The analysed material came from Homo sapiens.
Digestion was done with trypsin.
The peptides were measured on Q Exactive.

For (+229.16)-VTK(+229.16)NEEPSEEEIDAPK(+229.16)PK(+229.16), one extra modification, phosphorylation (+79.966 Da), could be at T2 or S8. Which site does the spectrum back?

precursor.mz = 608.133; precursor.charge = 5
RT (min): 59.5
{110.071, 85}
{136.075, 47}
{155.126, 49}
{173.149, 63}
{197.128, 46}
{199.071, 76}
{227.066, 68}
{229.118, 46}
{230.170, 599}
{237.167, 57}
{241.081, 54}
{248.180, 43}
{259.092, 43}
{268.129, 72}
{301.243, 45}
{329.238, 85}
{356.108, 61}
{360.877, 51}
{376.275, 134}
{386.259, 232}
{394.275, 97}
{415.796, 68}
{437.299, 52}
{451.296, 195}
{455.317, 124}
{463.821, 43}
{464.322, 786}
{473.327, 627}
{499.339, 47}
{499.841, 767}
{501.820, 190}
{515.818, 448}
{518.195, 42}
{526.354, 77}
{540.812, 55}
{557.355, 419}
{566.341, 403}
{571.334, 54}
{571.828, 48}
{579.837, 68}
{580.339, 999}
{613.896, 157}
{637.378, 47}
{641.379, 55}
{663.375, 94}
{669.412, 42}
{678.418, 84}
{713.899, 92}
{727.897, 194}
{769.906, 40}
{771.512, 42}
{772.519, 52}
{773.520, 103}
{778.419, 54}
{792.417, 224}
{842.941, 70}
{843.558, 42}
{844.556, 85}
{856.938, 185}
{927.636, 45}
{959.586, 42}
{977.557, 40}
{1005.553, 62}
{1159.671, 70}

What is seen for b4++ at 451.296, b5++ at 515.818 and b6++ at 580.339 fits S8 and does not fit T2. It is on S8, making the peptide (+229.16)-VTK(+229.16)NEEPS(+79.97)EEEIDAPK(+229.16)PK(+229.16).

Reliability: almost certain
Peak assignments: 229.118 (int(ID)), 230.170 (intact tag), 237.167 (y2++), 241.081 (int(EE-H2O)), 259.092 (int(EE)), 301.243 (a1), 329.238 (b1), 376.275 (y1), 394.275 (b3++), 415.796 (y3++), 451.296 (b4++), 455.317 (y2-H2O), 464.322 (y4++), 473.327 (y2), 499.841 (y5++), 515.818 (b5++), 526.354 (int(APK(+229.16))), 557.355 (y6++), 571.334 (b6-H2O++), 571.828 (b6-NH3++), 580.339 (b6++), 613.896 (y7++), 641.379 (int(DAPK(+229.16))), 663.375 (b8-H3PO4++), 669.412 (y8-H2O++), 678.418 (y8++), 727.897 (b9-H3PO4++), 792.417 (b10-H3PO4++), 856.938 (b11-H3PO4++), 927.636 (y4), 1159.671 (b6)